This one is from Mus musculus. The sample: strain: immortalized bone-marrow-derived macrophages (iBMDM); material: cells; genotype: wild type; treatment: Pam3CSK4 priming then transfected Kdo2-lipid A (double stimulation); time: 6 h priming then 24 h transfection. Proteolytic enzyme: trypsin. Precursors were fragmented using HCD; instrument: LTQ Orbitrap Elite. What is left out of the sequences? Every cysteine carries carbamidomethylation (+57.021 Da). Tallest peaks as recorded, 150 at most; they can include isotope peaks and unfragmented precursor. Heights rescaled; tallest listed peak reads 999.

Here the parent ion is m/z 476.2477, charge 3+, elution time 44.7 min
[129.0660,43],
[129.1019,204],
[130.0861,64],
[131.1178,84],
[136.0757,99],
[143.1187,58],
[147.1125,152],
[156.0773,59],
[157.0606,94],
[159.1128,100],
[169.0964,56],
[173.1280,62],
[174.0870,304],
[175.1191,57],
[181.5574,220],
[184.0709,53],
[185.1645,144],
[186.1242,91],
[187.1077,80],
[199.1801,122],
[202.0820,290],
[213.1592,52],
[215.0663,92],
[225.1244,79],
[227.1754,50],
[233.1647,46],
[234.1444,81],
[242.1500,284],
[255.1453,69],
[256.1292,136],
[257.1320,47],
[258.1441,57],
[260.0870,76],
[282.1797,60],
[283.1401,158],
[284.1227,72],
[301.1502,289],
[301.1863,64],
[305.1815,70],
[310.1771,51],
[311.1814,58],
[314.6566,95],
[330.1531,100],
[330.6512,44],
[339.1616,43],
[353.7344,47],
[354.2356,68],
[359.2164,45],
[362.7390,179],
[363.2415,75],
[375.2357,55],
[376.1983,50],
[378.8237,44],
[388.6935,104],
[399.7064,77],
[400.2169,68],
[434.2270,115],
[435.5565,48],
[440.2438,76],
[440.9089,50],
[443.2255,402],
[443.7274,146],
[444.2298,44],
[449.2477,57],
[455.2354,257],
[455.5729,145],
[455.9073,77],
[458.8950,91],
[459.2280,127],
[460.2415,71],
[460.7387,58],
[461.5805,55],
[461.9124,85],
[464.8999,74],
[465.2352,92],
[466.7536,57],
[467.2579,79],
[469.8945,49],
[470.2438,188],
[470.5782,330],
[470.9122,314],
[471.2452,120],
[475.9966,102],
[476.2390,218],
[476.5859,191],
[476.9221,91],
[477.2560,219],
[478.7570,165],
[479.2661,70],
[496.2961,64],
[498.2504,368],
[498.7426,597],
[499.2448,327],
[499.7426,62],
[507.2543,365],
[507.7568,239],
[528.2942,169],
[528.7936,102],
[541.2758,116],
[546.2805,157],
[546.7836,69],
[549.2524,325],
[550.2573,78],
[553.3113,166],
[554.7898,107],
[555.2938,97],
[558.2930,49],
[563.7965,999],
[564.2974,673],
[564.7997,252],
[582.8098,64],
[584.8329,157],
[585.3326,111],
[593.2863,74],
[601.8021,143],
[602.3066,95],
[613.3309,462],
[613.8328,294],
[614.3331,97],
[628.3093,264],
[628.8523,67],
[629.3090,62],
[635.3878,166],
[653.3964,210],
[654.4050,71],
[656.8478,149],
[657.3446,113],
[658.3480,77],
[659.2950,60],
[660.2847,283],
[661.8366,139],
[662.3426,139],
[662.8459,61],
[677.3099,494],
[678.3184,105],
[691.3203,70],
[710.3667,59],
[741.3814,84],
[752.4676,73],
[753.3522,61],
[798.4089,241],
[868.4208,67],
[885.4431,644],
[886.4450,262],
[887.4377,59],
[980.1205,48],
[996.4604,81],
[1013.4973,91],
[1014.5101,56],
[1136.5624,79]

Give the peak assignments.
m/z 147.1125: y1 +K
m/z 541.2758: y4 +HQE
m/z 628.3093: y5 +S
m/z 314.6566: y5++
m/z 741.3814: y6 +L
m/z 798.4089: y7 +G
m/z 399.7064: y7++
m/z 885.4431: y8 +S
m/z 443.2255: y8++
m/z 1013.4973: y9 +Q
m/z 507.2543: y9++
m/z 563.7965: y10++ +L
m/z 376.1983: y10+++
m/z 613.3309: y11++ +V
m/z 656.8478: y12++ +S
m/z 202.0820: b2 +NS
m/z 301.1502: b3 +V
m/z 129.1019: y1-H2O
m/z 130.0861: y1-NH3
m/z 258.1441: y2-H2O
m/z 868.4208: y8-NH3
m/z 498.2504: y9-H2O++
m/z 498.7426: y9-NH3++
m/z 554.7898: y10-H2O++
m/z 184.0709: b2-H2O
m/z 283.1401: b3-H2O
m/z 284.1227: b3-NH3
m/z 174.0870: a2
m/z 470.2438: p-H2O+++
m/z 470.5782: p-NH3+++
m/z 159.1128: int. SV-CO
m/z 169.0964: int. SV-H2O
m/z 185.1645: int. VL-CO
m/z 187.1077: int. SV
m/z 213.1592: int. VL
m/z 242.1500: int. LQ
m/z 443.7274: y8++ 13C
m/z 444.2298: y8++ 13C2
m/z 470.9122: p-NH3+++ 13C
m/z 471.2452: p-NH3+++ 13C2
m/z 499.2448: y9-NH3++ 13C
m/z 499.7426: y9-NH3++ 13C2
m/z 507.7568: y9++ 13C
m/z 555.2938: y10-H2O++ 13C
m/z 564.2974: y10++ 13C
m/z 564.7997: y10++ 13C2
m/z 613.8328: y11++ 13C
m/z 614.3331: y11++ 13C2
m/z 629.3090: y5 13C
m/z 657.3446: y12++ 13C
m/z 886.4450: y8 13C

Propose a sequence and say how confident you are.
NSVLQSGLSHQEK (0.99)